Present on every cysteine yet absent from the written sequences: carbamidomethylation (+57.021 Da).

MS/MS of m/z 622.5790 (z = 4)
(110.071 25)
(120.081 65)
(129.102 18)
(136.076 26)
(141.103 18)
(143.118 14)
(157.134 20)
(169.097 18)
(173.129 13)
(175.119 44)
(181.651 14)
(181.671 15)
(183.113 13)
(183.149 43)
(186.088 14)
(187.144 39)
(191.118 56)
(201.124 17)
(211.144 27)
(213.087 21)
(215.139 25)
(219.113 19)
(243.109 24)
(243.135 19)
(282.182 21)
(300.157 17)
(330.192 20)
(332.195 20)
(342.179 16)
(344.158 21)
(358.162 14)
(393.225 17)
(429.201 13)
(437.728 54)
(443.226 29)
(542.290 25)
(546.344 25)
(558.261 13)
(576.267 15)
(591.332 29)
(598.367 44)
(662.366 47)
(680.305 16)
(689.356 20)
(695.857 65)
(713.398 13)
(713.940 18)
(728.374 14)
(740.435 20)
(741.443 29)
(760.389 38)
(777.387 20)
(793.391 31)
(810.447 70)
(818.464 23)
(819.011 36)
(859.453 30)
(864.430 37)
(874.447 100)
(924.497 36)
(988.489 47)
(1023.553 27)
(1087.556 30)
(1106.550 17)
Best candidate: AFLEDLAVVTGGQVVNPDAGM[+15.9949]VLR, 99%
Modified residues: oxidation on M21
Chemical formula: C109H179N29O35S
Calculated mass: 2486.2839 Da
Precursor mass error: +1.2 ppm
Share of listed intensity explained: 54%
Cleavages seen: 13 of 23
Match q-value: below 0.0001
Peak annotations: y1 at 175.119 | y5 at 591.332 | y6 at 662.366 | y7 at 777.387 | y8 at 874.447 | y8^2 at 437.728 | y9 at 988.489 | y10 at 1087.556 | b2 at 219.113 | b3 at 332.195 | b5 at 576.267 | b6 at 689.356 | b7 at 760.389 | b8 at 859.453 | y6-64 at 598.367 | y7-64 at 713.398 | y8-64 at 810.447 | y9-64 at 924.497 | y10-64 at 1023.553 | b4-18 at 443.226 | b5-18 at 558.261 | a2 at 191.118 | internal GGQ at 243.109 | internal DLA at 300.157 | internal GGQV at 342.179 | internal TGGQ at 344.158 | internal LED at 358.162 | internal EDLA at 429.201 | imm(F) at 120.081

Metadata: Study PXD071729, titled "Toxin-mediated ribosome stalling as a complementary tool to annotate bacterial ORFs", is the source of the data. The biological source of the sample is Mycobacterium tuberculosis H37Rv. Proteolytic enzyme: trypsin. Instrument = Orbitrap Eclipse.